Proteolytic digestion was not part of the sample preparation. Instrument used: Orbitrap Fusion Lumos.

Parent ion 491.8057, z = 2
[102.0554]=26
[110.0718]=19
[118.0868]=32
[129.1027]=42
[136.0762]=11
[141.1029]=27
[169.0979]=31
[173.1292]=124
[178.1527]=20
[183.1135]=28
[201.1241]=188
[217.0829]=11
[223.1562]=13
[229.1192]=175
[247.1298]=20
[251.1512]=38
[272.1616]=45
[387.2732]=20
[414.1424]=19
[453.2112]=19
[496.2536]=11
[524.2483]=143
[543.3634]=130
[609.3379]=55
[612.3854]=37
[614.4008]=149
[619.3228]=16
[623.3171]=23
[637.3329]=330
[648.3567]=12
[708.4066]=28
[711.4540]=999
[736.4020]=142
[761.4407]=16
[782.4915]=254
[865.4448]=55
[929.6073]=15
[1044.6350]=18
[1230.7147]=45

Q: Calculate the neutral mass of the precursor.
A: 981.597 Da = 2 × (m/z − 1.00728).

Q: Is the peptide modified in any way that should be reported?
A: Negative.

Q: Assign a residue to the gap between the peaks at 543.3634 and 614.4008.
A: Gap 71.0374: alanine (A), residue mass 71.0371.

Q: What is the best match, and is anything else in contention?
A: SLAPAGVIRV
Probability: 99%

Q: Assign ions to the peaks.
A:
- 118.0868: y1
- 141.1029: internal AP-CO
- 169.0979: internal AP
- 173.1292: a2
- 183.1135: b2-H2O
- 201.1241: b2
- 272.1616: b3
- 387.2732: y3
- 543.3634: y5
- 614.4008: y6
- 711.4540: y7
- 782.4915: y8

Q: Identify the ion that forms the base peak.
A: The signal at m/z 711.4540 is annotated y7: the last 7 residues (PAGVIRV), charge 1+.

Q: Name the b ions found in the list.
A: b2 and b3.

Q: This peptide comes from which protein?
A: T-cell leukemia homeobox protein 3 (TLX3, O43711), residues 81 to 90.